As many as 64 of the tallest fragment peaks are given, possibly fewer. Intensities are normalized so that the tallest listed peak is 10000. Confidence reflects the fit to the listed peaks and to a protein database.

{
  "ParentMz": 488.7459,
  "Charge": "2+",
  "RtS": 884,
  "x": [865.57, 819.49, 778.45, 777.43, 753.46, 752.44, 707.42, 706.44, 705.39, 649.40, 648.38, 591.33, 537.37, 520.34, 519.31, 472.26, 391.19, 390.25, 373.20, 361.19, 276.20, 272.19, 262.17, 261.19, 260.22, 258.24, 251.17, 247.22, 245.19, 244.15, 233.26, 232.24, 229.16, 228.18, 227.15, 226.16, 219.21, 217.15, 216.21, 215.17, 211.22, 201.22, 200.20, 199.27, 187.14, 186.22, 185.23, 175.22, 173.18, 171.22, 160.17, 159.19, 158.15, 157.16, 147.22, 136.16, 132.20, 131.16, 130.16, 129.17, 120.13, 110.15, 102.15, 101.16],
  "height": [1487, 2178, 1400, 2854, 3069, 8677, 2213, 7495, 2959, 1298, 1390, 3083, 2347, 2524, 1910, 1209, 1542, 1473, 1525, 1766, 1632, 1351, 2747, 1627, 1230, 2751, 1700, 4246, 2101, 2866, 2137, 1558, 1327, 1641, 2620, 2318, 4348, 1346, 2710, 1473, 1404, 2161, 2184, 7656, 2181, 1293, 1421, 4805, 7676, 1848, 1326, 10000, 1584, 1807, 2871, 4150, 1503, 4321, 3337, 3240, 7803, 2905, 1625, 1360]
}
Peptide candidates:
- SAIGEGWTR, 98%
Mods: none; Chemical formula: C42H65N13O14; Monoisotopic mass: 975.4774 Da; Explained intensity: 15%; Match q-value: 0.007; Protein's organism: Apis mellifera; Order not fixed by the main ion series: S1-I3, G6-W7
Peak identities:
175.22,y1+
276.20,y2+
519.31,y4+
260.22,y4++
648.38,y5+
705.39,y6+
272.19,b3+
157.16,y1-H2O+
258.24,y2-H2O+
131.16,a2+
244.15,a3+

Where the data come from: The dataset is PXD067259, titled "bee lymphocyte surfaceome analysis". Origin (species): Apis mellifera. Sample conditions: material: hemocytes; extract: cell-surface tryptic shaving peptides. The enzyme used for digestion was trypsin. The instrument was Orbitrap Exploris 240, and the fragmentation method was HCD. MS2 resolution: low (0.5 m/z tolerance).